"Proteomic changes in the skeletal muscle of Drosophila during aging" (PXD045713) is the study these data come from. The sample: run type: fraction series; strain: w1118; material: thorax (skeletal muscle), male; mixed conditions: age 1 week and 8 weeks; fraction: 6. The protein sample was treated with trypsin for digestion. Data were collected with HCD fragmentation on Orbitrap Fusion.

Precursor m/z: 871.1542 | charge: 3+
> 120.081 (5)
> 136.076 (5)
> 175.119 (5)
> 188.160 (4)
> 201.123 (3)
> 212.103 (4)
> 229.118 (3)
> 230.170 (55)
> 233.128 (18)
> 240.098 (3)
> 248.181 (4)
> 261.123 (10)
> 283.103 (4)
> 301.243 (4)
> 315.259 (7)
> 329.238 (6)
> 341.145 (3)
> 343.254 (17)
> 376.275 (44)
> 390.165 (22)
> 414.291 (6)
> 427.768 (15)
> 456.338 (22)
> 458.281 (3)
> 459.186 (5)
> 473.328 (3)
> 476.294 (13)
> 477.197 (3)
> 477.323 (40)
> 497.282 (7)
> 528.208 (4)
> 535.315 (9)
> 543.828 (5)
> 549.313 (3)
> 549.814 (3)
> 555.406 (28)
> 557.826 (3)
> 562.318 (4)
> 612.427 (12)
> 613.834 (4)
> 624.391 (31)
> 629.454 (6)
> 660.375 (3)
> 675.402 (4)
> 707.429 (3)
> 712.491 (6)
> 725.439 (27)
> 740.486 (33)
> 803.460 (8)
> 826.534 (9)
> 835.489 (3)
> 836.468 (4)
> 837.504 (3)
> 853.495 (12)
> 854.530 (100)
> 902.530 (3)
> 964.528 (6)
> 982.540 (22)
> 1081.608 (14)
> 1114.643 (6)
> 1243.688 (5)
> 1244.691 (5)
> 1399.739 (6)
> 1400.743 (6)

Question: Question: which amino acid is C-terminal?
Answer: Lysine, i.e. K.

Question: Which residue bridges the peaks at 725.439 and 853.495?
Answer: Subtraction gives 128.056, which matches the residue mass of glutamine (Q) (128.059).

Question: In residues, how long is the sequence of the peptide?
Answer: Its length is 19 residues.

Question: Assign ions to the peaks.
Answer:
376.275 → y1
477.323 → y2
624.391 → y3
725.439 → y4
853.495 → y5
982.540 → y6
1081.608 → y7
343.254 → b1
456.338 → b2
555.406 → b3
612.427 → b4
740.486 → b5
854.530 → b6
1114.643 → b8
1243.688 → b9
707.429 → y4-H2O
835.489 → y5-H2O
836.468 → y5-NH3
964.528 → y6-H2O
837.504 → b6-NH3
1399.739 → b11-H2O
315.259 → a1
712.491 → a5
826.534 → a6
201.123 → int(SL)
212.103 → int(NP)
229.118 → int(VE)
233.128 → int(PY-CO)
261.123 → int(PY)
390.165 → int(PYE)
477.197 → int(PYES)
120.081 → imm(F)
136.076 → imm(Y)
230.170 → whole tag
1244.691 → b9 13C
1400.743 → b11-H2O 13C

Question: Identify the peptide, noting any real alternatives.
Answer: (+229.16)-LLVGQNPYESSLVEQTFTK(+229.16)
Confidence: 0.99
Not ruled out: n/a